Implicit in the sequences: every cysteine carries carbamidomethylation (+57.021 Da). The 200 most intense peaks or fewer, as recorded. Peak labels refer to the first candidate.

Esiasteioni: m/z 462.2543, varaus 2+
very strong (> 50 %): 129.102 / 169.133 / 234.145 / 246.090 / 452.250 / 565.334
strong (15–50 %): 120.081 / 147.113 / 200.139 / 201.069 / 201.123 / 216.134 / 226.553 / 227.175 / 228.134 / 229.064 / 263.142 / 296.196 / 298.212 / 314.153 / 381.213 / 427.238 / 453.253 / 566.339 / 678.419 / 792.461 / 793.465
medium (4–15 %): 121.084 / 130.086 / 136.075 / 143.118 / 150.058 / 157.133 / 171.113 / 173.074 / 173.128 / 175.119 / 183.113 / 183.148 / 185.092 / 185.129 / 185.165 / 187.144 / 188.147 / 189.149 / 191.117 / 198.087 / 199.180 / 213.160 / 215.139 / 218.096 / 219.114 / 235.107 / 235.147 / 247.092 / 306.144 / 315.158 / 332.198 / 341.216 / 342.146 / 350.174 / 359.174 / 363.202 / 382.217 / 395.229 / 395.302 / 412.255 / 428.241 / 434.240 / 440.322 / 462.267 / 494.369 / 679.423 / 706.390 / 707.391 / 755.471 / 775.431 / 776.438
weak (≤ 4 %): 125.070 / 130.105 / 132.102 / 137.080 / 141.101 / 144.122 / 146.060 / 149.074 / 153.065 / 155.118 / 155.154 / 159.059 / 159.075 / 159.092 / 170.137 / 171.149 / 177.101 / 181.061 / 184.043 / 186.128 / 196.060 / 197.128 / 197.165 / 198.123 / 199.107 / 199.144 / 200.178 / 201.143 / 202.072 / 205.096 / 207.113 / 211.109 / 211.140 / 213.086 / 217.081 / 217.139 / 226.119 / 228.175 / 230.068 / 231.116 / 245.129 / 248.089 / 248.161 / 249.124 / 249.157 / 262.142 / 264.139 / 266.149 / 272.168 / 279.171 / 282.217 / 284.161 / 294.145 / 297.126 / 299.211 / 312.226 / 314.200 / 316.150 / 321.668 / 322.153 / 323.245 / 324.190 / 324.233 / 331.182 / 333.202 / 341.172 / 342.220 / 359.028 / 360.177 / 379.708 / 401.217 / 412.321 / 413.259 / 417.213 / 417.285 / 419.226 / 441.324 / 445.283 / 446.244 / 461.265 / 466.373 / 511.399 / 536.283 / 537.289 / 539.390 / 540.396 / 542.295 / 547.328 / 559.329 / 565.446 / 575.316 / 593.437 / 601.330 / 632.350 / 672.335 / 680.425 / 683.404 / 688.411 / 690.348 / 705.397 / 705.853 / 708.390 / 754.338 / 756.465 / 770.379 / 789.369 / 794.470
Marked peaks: 147.113 y1 | 234.145 y2 | 381.213 y3 | 452.250 y4 | 565.334 y5 | 678.419 y6 | 792.461 y7 | 246.090 b2 | 359.174 b3 | 129.102 y1-H2O | 130.086 y1-NH3 | 216.134 y2-H2O | 363.202 y3-H2O | 434.240 y4-H2O | 547.328 y5-H2O | 775.431 y7-NH3 | 229.064 b2-NH3 | 342.146 b3-NH3 | 218.096 a2 | 331.182 a3 | 157.133 internal-IA-CO | 185.129 internal-IA | 191.117 internal-AF-CO | 199.180 internal-II-CO | 200.139 internal-NI-CO | 207.113 internal-FS-CO | 219.114 internal-AF | 227.175 internal-II | 228.134 internal-NI | 235.107 internal-FS | 298.212 internal-IIA | 306.144 internal-AFS | 332.198 internal-IAF | 341.216 internal-NII | 412.255 internal-NIIA | 419.226 internal-IAFS | 445.283 internal-IIAF | 120.081 F immonium | 121.084 F immonium+i | 130.105 y1-H2O+i | 217.139 y2-H2O+i | 230.068 b2-NH3+i | 235.147 y2+i | 247.092 b2+i | 333.202 internal-IAF+i | 342.220 internal-NII+i | 360.177 b3+i | 382.217 y3+i | 413.259 internal-NIIA+i | 453.253 y4+i | 566.339 y5+i | 679.423 y6+i | 680.425 y6+2i | 776.438 y7-NH3+i | 793.465 y7+i | 794.470 y7+2i
Leading candidate: MNIIAFSK (prob. 99%)
Modifications: none
Elemental formula: C42H70N10O11S
Intensity explained: 59%
Source protein: Metal-dependent hydrolase, beta-lactamase superfamily III (Ferpe_1433, H9UDB1)
Residues: 1-8
Precursor neutral mass: 922.494 Da
Order not shown by the fragments: none

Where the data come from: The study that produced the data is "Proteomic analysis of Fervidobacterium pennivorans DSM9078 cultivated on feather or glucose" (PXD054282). The sample was prepared from Fervidobacterium pennivorans DSM 9078. Sample details: strain: DSM 9078; genome: CP003260. The digesting enzyme was trypsin. Data acquired on Orbitrap Exploris 480.